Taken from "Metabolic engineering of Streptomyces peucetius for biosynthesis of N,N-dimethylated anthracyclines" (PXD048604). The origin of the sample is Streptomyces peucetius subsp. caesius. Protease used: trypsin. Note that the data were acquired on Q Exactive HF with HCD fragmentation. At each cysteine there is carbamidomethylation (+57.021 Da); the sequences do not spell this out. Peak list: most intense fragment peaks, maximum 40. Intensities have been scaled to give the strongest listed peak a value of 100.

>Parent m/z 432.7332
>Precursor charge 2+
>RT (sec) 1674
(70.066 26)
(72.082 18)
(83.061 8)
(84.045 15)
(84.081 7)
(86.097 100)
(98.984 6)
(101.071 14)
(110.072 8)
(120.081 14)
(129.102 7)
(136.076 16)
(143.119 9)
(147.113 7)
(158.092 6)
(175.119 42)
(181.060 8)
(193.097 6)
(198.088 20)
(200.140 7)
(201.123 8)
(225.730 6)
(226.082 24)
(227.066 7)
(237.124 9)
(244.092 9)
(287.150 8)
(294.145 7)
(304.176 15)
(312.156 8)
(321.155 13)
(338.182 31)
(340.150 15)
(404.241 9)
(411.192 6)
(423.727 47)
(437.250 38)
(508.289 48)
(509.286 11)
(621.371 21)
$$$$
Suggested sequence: QDLAVYR
Est. probability: 0.99
PTMs: none
Theoretical neutral mass: 863.4501 Da
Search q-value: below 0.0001
Protein: Trehalose-6-phosphate synthase (OGH68_16450, A0ABY6I7E3)
Residues: 334-340
Order not shown by the fragments: Q1-D2
Peak identities: 175.119 y1; 338.182 y2; 437.250 y3; 508.289 y4; 621.371 y5; 244.092 b2; 158.092 y1-NH3; 321.155 y2-NH3; 226.082 b2-H2O; 227.066 b2-NH3; 340.150 b3-NH3; 411.192 b4-NH3; 101.071 a1; 423.727 precursor-H2O++; 72.082 imm(V); 84.045 imm(Q-NH3); 86.097 imm(L/I); 136.076 imm(Y)